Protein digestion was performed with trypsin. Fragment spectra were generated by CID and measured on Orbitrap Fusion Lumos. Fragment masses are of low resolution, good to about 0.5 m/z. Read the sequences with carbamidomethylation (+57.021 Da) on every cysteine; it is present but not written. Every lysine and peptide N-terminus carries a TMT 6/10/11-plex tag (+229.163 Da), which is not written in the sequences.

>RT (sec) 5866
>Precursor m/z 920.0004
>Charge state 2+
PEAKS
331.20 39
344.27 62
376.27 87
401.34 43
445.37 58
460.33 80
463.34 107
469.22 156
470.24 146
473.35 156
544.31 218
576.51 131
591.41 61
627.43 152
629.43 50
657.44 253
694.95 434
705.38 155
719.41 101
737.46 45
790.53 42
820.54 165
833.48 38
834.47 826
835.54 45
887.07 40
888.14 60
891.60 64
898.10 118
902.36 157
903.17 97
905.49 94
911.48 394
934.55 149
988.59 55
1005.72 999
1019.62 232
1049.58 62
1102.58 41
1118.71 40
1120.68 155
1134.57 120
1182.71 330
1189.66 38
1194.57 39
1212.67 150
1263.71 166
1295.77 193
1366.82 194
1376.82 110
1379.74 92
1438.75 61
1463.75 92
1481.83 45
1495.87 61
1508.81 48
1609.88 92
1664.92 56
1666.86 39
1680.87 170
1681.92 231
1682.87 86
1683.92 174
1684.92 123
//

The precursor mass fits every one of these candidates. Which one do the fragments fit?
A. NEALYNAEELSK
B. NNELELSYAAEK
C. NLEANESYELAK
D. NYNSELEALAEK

Answer: A

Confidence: 0.99
Annotated peaks: 376.27: y1; 463.34: y2; 576.51: y3; 705.38: y4; 834.47: y5; 905.49: y6; 1019.62: y7; 1182.71: y8; 1295.77: y9; 1366.82: y10; 1495.87: y11; 344.27: b1; 473.35: b2; 544.31: b3; 657.44: b4; 820.54: b5; 934.55: b6; 1005.72: b7; 1134.57: b8; 1263.71: b9; 1376.82: b10; 1463.75: b11; 988.59: b7-17; 629.43: a4; 911.48: precursor-18^2; 835.54: y5 isotope